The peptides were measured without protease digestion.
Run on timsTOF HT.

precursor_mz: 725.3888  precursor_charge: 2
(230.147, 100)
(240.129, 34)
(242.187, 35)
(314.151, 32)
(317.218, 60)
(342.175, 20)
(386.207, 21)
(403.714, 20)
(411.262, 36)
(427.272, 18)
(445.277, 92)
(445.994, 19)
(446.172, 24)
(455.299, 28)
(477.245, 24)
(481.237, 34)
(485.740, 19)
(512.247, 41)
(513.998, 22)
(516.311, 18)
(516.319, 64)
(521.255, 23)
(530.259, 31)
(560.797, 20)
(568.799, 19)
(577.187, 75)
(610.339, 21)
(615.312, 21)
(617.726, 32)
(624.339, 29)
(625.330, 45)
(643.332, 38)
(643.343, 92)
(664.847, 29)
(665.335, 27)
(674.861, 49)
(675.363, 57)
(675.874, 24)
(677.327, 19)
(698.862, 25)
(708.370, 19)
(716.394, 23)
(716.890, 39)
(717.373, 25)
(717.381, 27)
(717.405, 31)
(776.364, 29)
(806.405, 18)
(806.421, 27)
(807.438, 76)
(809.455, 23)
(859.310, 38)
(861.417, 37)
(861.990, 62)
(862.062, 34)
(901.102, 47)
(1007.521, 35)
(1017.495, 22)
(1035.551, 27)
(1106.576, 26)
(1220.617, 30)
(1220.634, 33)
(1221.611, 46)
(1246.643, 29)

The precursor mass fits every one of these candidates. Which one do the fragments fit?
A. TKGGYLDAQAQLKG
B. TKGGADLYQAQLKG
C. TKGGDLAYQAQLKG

It is B, TKGGADLYQAQLKG.

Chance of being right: 99%
Annotation: [(317.22, "y3+"), (445.28, "y4+"), (516.31, "y5+"), (807.44, "y7+"), (1035.55, "y9+"), (1106.58, "y10+"), (1220.63, "y12+"), (674.86, "y13++"), (230.15, "b2+"), (530.26, "b6+"), (643.34, "b7+"), (806.41, "b8+"), (403.71, "b8++"), (1246.64, "b12+"), (512.25, "b6-H2O+"), (625.33, "b7-H2O+"), (615.31, "b12-NH3++"), (716.39, "prec-H2O++"), (675.36, "y13++ iso1"), (716.89, "prec-H2O++ iso1")]